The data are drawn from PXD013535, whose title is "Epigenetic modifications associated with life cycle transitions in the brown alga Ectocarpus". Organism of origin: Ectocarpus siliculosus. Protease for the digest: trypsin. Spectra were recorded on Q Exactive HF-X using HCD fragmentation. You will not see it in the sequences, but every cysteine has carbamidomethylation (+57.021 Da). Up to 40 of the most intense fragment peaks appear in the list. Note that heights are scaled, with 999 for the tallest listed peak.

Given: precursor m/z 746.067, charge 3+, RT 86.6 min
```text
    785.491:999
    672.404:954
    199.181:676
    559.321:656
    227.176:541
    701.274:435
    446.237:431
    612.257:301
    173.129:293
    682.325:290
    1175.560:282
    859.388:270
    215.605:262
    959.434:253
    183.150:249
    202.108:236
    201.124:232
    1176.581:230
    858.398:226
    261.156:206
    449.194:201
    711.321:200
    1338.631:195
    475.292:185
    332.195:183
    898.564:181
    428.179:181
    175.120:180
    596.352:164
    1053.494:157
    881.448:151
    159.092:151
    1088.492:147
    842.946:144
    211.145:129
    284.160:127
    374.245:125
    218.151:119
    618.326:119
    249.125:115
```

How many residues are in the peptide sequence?
Its length is 20 residues.

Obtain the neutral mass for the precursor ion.
From (m/z − 1.00728) × 3 we get 2235.179 Da.

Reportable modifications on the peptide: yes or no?
No reportable modification.

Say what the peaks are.
261.156 (y2 +NK), 332.195 (y3 +A), 446.237 (y4 +N), 559.321 (y5 +I), 672.404 (y6 +I), 785.491 (y7 +I), 881.448 (y16^2), 227.176 (b2 +II), 374.245 (b3 +F), 475.292 (b4 +T), 1175.560 (b11), 1338.631 (b12 +Y), 199.181 (a2), 249.125 (int(FT)), 428.179 (int(PSQD))

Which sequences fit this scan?
IIFTPSQDTGDYIIIINANK, probability 99%

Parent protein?
Large ribosomal subunit protein uL13c (rpl13, D1J730), residues 43 to 62.

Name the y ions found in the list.
y2, y3, y4, y5, y6, y7 and y16.

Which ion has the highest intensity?
m/z 785.491 is labelled y7, which refers to the last 7 residues (IIINANK), charge 1+.